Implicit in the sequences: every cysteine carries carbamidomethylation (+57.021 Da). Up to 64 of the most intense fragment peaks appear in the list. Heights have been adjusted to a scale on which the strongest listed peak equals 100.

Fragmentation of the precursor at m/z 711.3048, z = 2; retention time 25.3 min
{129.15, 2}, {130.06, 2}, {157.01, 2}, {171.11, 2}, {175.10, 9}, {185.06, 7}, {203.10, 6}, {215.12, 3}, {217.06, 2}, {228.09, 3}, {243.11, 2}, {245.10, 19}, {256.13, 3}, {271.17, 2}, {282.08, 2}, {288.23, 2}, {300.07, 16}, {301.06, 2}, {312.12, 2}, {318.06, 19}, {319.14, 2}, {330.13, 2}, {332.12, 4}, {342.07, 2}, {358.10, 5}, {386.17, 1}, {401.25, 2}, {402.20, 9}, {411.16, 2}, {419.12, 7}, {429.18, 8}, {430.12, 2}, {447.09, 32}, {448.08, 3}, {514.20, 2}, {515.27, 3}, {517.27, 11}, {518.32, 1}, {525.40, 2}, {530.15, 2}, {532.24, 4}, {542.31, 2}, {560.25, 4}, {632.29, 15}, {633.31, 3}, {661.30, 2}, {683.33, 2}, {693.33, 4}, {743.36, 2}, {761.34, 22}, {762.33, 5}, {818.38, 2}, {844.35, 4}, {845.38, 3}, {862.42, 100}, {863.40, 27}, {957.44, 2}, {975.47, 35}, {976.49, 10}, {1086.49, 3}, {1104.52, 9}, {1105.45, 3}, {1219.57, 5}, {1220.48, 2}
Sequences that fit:
#1 DSDEITEDDNIR | 0.99
Mods: none
Elemental formula: C55H88N16O28
Mass error: -0.2 ppm
Explained intensity: 81%
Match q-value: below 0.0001
Taxon: Homo sapiens
Order taken from the database: D1-S2, I11-R12
Matched peaks: 175.10 = y(1) or a(2); 185.06 = b(2)-H2O; 203.10 = b(2); 288.23 = y(2); 300.07 = b(3)-H2O; 318.06 = b(3); 402.20 = y(3); 419.12 = a(4); 429.18 = b(4)-H2O; 430.12 = b(4)-H2O 13C; 447.09 = b(4); 448.08 = b(4) 13C; 517.27 = y(4); 518.32 = y(4) 13C; 532.24 = a(5); 542.31 = b(5)-H2O; 560.25 = b(5); 632.29 = y(5); 661.30 = b(6); 743.36 = y(6)-H2O; 761.34 = y(6); 844.35 = y(7)-H2O; 862.42 = y(7); 863.40 = y(7) 13C; 957.44 = y(8)-H2O; 975.47 = y(8); 976.49 = y(8) 13C; 1086.49 = y(9)-H2O; 1104.52 = y(9); 1105.45 = y(9) 13C; 1219.57 = y(10); 1220.48 = y(10) 13C

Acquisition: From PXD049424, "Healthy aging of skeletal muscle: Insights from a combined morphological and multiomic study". Sample: Homo sapiens. Recorded for this sample: material: skeletal muscle biopsy; clinical group: healthy (no neuromuscular disorder); extract: whole tissue protein lysate, tryptic digest. The digestion used trypsin. Spectra were acquired by HCD fragmentation; the instrument was Orbitrap Fusion Lumos. Low-resolution MS/MS; allow 0.5 m/z on fragment masses.